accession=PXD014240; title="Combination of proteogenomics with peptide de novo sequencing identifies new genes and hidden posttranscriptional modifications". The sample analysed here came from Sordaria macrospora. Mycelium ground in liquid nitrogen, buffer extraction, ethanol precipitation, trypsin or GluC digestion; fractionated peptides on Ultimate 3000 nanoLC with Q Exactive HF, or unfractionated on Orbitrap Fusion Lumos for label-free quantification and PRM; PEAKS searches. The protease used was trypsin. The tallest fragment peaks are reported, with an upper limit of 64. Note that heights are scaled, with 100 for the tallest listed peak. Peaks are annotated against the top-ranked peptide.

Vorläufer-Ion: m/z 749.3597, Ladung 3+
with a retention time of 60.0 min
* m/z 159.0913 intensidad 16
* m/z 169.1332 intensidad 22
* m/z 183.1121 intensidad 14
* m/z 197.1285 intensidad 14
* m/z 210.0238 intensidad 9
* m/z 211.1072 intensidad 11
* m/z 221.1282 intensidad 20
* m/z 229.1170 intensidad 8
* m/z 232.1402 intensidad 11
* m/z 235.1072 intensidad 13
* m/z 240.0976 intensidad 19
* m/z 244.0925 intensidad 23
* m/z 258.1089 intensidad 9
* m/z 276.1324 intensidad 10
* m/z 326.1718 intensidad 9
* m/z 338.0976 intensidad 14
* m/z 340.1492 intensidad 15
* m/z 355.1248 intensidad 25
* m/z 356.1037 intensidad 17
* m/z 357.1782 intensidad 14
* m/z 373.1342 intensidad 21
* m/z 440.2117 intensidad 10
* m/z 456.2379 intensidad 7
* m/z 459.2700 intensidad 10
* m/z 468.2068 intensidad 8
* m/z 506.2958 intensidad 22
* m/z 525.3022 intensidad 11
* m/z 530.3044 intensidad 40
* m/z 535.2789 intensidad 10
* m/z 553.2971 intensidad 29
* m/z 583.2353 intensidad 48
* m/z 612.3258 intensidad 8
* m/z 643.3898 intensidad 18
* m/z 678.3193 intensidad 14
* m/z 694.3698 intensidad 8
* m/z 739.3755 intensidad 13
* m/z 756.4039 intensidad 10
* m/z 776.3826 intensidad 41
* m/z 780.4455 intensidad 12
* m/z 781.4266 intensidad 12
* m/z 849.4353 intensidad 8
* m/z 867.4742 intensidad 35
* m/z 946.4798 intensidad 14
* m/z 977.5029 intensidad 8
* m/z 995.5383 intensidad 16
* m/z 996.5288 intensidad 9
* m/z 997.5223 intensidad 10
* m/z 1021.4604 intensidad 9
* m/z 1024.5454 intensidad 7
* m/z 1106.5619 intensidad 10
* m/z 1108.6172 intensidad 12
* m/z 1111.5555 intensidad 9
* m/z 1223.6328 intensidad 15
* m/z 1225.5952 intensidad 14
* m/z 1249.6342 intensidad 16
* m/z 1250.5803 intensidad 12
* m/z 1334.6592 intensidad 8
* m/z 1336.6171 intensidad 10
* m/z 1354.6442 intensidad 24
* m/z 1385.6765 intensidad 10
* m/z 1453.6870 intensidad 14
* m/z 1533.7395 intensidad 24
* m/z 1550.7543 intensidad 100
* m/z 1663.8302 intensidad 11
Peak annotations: y2 +GR = 232.14, y4 +NI = 459.27, y5 +A = 530.30, y6 +I = 643.39, y7 +H = 780.45, y8 +S = 867.47, y9 +E = 996.53, y10 +D = 1111.56, y11 +N = 1225.60, y12 +E = 1354.64, y13 +V = 1453.69, y14 +P = 1550.75, y15 +L = 1663.83, b2 +(pyro)-QV = 211.11, b3 +E = 340.15, b4 +Q = 468.21, b5 +D = 583.24, y12-H2O = 1336.62, y14-NH3 = 1533.74, b6-H2O = 678.32, a2 = 183.11, a4 = 440.21, internal PV-CO = 169.13, internal PV = 197.13, internal VE = 229.12, internal EQ-H2O = 240.10, internal QD = 244.09, internal EQ = 258.11, internal DLP = 326.17, internal EQD-H2O = 355.12, internal VEQ = 357.18, internal EQD = 373.13
Interpretation: (pyro)-QVEQDLPVENDESHIANIGR 99%
Mods: cyclisation to pyroglutamate on the N-terminus
Elemental formula: C94H148N28O36
Monoisotopic mass: 2245.0611 Da
Explained intensity: 60%
Bond coverage: 16 of 19
Measured neutral mass: 2245.057 Da